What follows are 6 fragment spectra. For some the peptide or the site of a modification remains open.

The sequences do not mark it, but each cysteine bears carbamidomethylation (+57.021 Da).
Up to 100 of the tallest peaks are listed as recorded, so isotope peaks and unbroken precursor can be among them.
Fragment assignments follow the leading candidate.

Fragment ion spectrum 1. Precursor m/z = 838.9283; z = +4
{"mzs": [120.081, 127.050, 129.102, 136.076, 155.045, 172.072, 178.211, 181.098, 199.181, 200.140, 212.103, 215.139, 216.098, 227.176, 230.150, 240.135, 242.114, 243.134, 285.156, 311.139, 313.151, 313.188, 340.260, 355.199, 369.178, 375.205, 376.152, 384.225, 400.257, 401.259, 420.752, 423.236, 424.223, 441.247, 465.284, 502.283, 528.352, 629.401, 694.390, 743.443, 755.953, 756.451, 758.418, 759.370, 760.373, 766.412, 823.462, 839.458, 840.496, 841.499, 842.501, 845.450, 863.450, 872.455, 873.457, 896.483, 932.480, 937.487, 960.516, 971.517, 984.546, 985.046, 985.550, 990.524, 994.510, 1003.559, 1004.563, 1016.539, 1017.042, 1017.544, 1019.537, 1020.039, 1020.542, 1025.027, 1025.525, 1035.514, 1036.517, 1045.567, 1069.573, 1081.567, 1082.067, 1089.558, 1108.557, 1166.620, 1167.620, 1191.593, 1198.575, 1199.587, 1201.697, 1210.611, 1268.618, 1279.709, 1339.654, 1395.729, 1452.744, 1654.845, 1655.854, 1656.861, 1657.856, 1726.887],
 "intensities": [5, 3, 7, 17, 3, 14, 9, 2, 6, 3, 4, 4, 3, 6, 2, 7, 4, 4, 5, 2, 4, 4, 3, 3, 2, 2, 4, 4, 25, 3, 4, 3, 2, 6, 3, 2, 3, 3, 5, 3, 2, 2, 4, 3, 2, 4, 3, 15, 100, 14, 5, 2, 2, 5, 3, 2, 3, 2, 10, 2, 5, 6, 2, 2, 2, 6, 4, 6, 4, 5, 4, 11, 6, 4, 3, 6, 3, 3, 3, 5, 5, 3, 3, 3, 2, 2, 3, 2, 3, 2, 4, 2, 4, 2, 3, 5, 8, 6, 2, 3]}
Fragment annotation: 400.26 [y4] | 528.35 [y5 +K] | 629.40 [y6 +T] | 743.44 [y7 +N] | 420.75 [y8^2 +P] | 1003.56 [y9 +Y] | 502.28 [y9^2] | 1166.62 [y10 +Y] | 1279.71 [y11 +L] | 1654.85 [y14 +PYD] | 863.45 [y15^2 +A] | 1019.54 [y18^2 +PSK] | 172.07 [b2 +GN] | 285.16 [b3 +L] | 129.10 [y1-H2O] | 823.46 [y8-NH3] | 155.05 [b2-NH3] | 313.15 [int. PNT] | 313.19 [int. PSK] | 375.21 [int. NLF] | 376.15 [int. PYD] | 384.23 [int. PSKA] | 424.22 [int. LFY] | 441.25 [int. PNTK] | 120.08 [imm F] | 136.08 [imm Y] | 401.26 [y4 isotope] | 1004.56 [y9 isotope] | 1020.04 [y18^2 isotope] | 1020.54 [y18^2 2nd isotope] | 1167.62 [y10 isotope] | 1655.85 [y14 isotope] | 1656.86 [y14 2nd isotope] | 1657.86 [y14 3rd isotope]
Interpretation: GNLEYTNLFYVPSKAPYDLYYPNTKPGVK isolated at M+1
Reliability: possible, 60%
Other contenders: GNLEYTN[+0.9840]LFYVPSKAPYDLYYPNTKPGVK (unlikely, 30%)
The 1 Da shift has two readings: isotope or deamidation.

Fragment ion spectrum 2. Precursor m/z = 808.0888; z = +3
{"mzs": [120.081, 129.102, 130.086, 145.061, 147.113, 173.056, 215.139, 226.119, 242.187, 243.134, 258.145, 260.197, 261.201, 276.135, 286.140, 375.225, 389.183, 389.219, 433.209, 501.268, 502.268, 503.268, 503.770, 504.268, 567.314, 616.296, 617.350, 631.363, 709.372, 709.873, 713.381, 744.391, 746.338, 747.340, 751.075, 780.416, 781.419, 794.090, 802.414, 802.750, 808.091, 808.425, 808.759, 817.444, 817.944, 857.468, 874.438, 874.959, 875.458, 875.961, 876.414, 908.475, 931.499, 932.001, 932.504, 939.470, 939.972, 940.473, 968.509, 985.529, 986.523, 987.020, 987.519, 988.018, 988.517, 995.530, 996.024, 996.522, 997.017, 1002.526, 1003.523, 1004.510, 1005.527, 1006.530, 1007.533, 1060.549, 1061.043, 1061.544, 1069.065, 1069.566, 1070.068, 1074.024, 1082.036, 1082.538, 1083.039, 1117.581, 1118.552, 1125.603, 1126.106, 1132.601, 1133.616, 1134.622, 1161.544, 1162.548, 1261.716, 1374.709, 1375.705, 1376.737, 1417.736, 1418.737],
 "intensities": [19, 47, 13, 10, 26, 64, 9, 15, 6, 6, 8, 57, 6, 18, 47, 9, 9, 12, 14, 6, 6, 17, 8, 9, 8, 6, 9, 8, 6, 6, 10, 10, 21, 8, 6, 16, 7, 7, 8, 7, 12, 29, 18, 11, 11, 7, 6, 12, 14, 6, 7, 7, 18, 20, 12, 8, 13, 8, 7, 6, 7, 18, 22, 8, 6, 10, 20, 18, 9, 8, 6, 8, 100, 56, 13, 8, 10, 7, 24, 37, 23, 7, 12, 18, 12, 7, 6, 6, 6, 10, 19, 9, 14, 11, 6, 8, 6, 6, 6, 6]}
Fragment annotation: 147.11 [y1 +K] | 260.20 [y2 +L] | 375.23 [y3 +D] | 617.35 [y5 +LE] | 780.42 [y6 +Y] | 908.48 [y7 +Q] | 1005.53 [y8 +P] | 503.27 [y8^2] | 1133.62 [y9 +K] | 567.31 [y9^2] | 1261.72 [y10 +K] | 631.36 [y10^2] | 1376.74 [y11 +D] | 817.44 [y13^2 +KE] | 874.96 [y14^2 +D] | 931.50 [y15^2 +L] | 996.02 [y16^2 +Q[+0.9840]] | 1069.57 [y17^2 +F] | 713.38 [y17^3] | 751.08 [y18^3 +I] | 1161.54 [b9] | 1417.74 [b11 +KK] | 709.37 [b11^2] | 1082.04 [b17^2] | 129.10 [y1-H2O] | 130.09 [y1-NH3] | 242.19 [y2-H2O] | 744.39 [y12-H2O^2] | 987.02 [y16-H2O^2] | 1060.55 [y17-H2O^2] | 1117.58 [y18-NH3^2] | 802.41 [p-NH3^3] | 808.09 [p^3] | 215.14 [int. Q[+0.9840]L-CO] | 226.12 [int. PQ] | 243.13 [int. Q[+0.9840]L] | 258.15 [int. KE] | 389.18 [int. PQY] | 501.27 [int. KEDK] | 502.27 [int. PQYL] | 746.34 [int. PQYLED] | 120.08 [imm F] | 261.20 [y2 isotope] | 503.77 [y8^2 isotope] | 504.27 [y8^2 2nd isotope] | 709.87 [b11^2 isotope] | 747.34 [int. PQYLED isotope] | 781.42 [y6 isotope] | 802.75 [p-NH3^3 isotope] | 808.43 [p^3 isotope] | 808.76 [p^3 2nd isotope] | 817.94 [y13^2 isotope] | 875.46 [y14^2 isotope] | 875.96 [y14^2 2nd isotope] | 932.00 [y15^2 isotope] | 932.50 [y15^2 2nd isotope] | 987.52 [y16-H2O^2 isotope] | 988.02 [y16-H2O^2 2nd isotope] | 988.52 [y16-H2O^2 3rd isotope] | 996.52 [y16^2 isotope] | 997.02 [y16^2 2nd isotope] | 1006.53 [y8 isotope] | 1007.53 [y8 2nd isotope] | 1061.04 [y17-H2O^2 isotope] | 1061.54 [y17-H2O^2 2nd isotope] | 1070.07 [y17^2 isotope] | 1082.54 [b17^2 isotope] | 1083.04 [b17^2 2nd isotope] | 1134.62 [y9 isotope] | 1162.55 [b9 isotope] | 1418.74 [b11 isotope]
Interpretation: [+42.0106]-EIFQ[+0.9840]LDKEDKKPQYLEDLK
Reliability: probable, 90%
Other contenders: none found
Calculated monoisotopic mass: 2421.2315 Da
Residues whose order the peaks leave open: K7-E8, L15-E16

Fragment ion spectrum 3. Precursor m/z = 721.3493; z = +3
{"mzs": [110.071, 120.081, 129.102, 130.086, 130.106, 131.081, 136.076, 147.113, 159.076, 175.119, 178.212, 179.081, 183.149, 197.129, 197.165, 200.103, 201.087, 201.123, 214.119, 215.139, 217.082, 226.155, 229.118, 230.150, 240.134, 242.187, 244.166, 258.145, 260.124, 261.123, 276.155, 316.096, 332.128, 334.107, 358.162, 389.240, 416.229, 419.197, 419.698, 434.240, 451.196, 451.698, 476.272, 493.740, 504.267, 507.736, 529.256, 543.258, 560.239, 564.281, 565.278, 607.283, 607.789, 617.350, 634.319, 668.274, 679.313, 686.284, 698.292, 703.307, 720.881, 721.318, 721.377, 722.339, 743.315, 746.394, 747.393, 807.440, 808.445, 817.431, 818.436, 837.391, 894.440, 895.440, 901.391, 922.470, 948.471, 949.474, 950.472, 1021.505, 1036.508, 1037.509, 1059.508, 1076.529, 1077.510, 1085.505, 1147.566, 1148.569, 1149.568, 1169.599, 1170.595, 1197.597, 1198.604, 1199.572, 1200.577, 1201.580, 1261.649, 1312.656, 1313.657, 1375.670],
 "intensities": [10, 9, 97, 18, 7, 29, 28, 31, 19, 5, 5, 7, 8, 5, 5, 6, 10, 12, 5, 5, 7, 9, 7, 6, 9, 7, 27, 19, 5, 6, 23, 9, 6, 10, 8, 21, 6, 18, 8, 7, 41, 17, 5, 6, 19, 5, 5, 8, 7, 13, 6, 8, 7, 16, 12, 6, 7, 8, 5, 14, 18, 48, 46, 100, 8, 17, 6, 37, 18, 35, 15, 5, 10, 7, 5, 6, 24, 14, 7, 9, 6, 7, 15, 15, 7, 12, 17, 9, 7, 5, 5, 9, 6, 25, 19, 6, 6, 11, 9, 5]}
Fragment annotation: 147.11 [y1 +K] | 276.16 [y2 +E] | 389.24 [y3 +L] | 504.27 [y4 +D] | 617.35 [y5 +I] | 746.39 [y6 +E] | 817.43 [y7 +A] | 948.47 [y8 +M] | 1076.53 [y9 +Q] | 1147.57 [y10 +A] | 1375.67 [y12 +DL] | 1037.51 [y18^2] | 159.08 [b2 +SA] | 260.12 [b3 +T] | 901.39 [b8] | 451.20 [b8^2] | 507.74 [b9^2 +L] | 1085.51 [b10 +A] | 543.26 [b10^2] | 607.28 [b11^2 +Q] | 129.10 [y1-H2O] | 130.09 [y1-NH3] | 258.15 [y2-H2O] | 1059.51 [y9-NH3] | 565.28 [y10-H2O^2] | 837.39 [b8-CH4SO] | 950.47 [b9-CH4SO] | 1021.51 [b10-CH4SO] | 1149.57 [b11-CH4SO] | 131.08 [a2] | 200.10 [int. AQ] | 201.09 [int. AE] | 201.12 [int. DL-CO] | 229.12 [int. DL] | 230.15 [int. TK] | 332.13 [int. MAE] | 358.16 [int. EID] | 110.07 [imm H] | 130.11 [y1-H2O isotope] | 451.70 [b8^2 isotope] | 607.79 [b11^2 isotope] | 747.39 [y6 isotope] | 818.44 [y7 isotope] | 949.47 [y8 isotope] | 1148.57 [y10 isotope]
Interpretation: SATKNM[+15.9949]HDLAQMAEIDLEK isolated at M+1
Reliability: confident, 99%
Other contenders: none found
Calculated monoisotopic mass: 2160.0191 Da
Residues whose order the peaks leave open: K4-H7

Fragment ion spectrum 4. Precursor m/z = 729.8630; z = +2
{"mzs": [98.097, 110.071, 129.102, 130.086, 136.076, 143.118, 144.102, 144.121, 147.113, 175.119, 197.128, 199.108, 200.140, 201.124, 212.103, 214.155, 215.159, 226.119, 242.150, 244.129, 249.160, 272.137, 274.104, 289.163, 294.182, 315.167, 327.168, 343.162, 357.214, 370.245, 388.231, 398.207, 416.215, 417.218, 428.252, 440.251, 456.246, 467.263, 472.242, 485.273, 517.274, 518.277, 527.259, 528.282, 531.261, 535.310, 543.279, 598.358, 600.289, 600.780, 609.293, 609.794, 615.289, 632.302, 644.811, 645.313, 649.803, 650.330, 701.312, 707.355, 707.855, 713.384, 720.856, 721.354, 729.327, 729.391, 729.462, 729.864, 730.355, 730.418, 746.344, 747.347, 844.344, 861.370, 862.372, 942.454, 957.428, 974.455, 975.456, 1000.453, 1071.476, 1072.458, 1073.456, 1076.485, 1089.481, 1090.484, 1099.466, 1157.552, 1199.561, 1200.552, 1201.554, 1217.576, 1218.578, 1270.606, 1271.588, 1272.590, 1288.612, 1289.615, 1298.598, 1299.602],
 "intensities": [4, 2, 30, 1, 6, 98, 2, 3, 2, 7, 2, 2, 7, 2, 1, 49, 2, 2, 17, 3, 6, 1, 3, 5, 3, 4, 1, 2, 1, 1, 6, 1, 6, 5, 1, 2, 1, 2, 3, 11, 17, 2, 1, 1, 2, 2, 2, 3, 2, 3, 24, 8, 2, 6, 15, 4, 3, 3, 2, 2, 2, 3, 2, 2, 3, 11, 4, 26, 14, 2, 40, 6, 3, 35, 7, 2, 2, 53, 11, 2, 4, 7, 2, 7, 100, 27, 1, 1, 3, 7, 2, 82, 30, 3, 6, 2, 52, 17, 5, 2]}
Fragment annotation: 147.11 [y1 +K] | 746.34 [y5] | 861.37 [y6 +N[+0.9840]] | 974.46 [y7 +L] | 485.27 [b4] | 598.36 [b5 +L] | 713.38 [b6 +N[+0.9840]] | 129.10 [y1-H2O] | 130.09 [y1-NH3] | 357.21 [y3-H2O] | 844.34 [y6-NH3] | 957.43 [y7-NH3] | 1217.58 [y9-NH3] | 609.29 [y9-NH3^2] | 467.26 [b4-H2O] | 197.13 [a2] | 720.86 [p-H2O^2] | 729.86 [p^2] | 136.08 [imm Y] | 609.79 [y9-NH3^2 isotope] | 721.35 [p-H2O^2 isotope] | 730.36 [p^2 isotope] | 747.35 [y5 isotope] | 862.37 [y6 isotope] | 975.46 [y7 isotope] | 1218.58 [y9-NH3 isotope]
Interpretation: [-18.0106]-EIIFLN[+0.9840]KY[+79.9663]DLK
Reliability: confident, 98%
Other contenders: none found
Calculated monoisotopic mass: 1457.7207 Da
Residues whose order the peaks leave open: E1-F4, K7-L10

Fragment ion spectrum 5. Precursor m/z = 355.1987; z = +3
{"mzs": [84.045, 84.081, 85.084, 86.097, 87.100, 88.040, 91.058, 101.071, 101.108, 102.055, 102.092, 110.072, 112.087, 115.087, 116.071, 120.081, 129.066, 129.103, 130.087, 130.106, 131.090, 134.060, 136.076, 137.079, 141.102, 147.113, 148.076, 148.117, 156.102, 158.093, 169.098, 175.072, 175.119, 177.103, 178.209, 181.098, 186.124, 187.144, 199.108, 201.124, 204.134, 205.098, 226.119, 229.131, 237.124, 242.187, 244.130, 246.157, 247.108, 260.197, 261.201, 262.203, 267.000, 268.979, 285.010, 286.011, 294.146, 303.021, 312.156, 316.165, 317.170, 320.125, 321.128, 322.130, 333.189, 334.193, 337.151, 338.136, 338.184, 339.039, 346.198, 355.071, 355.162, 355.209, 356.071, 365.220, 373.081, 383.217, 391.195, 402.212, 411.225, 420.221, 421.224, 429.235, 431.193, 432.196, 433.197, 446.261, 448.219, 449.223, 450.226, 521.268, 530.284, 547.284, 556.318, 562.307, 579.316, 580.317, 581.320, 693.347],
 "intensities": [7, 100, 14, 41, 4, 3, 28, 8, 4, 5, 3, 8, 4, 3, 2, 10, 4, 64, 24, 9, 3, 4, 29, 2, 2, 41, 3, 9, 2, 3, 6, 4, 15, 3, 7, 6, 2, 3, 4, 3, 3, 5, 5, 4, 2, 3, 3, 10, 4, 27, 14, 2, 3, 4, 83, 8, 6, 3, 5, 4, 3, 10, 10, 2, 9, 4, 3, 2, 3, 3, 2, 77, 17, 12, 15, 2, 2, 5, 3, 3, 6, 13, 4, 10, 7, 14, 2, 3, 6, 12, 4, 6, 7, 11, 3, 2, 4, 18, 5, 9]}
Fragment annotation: 147.11 [y1 +K] | 521.27 [y4 +KN[+0.9840]M] | 693.35 [y6 +AT] | 186.12 [b3^2 +KEI] | 129.10 [y1-H2O] | 130.09 [y1-NH3] | 338.18 [y6-H2O^2] | 101.11 [a1] | 84.05 [imm E-H2O] | 84.08 [imm K-NH3] | 86.10 [imm L/I] | 102.06 [imm E] | 85.08 [imm K-NH3 isotope] | 87.10 [imm L/I isotope] | 130.11 [y1-H2O isotope] | 131.09 [y1-NH3 isotope] | 148.12 [y1 isotope]
Interpretation: KEIATKN[+0.9840]MK
Reliability: probable, 95%
Other contenders: none found
Calculated monoisotopic mass: 1062.5743 Da
Residues whose order the peaks leave open: K1-I3, A4-T5, K6-M8

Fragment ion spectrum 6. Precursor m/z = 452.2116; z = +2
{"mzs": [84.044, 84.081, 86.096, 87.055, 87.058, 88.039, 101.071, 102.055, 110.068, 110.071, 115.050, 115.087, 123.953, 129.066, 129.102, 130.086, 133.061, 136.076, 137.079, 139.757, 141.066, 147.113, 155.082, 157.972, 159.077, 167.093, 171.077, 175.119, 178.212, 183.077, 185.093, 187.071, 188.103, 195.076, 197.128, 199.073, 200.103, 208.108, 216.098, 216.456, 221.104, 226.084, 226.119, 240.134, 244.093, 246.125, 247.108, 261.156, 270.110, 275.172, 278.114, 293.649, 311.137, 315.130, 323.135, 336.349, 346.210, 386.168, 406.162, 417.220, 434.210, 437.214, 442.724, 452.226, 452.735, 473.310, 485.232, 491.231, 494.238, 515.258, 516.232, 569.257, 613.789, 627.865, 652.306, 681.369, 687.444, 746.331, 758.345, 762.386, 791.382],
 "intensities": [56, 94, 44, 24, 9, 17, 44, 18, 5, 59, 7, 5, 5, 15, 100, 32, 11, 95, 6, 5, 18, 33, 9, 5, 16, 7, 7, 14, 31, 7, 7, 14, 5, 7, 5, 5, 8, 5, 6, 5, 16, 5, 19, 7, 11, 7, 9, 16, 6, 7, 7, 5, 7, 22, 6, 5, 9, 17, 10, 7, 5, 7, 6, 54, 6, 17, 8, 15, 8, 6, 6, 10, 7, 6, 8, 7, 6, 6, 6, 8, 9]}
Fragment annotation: none made
Interpretation: none found

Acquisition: Source species: Borreliella burgdorferi.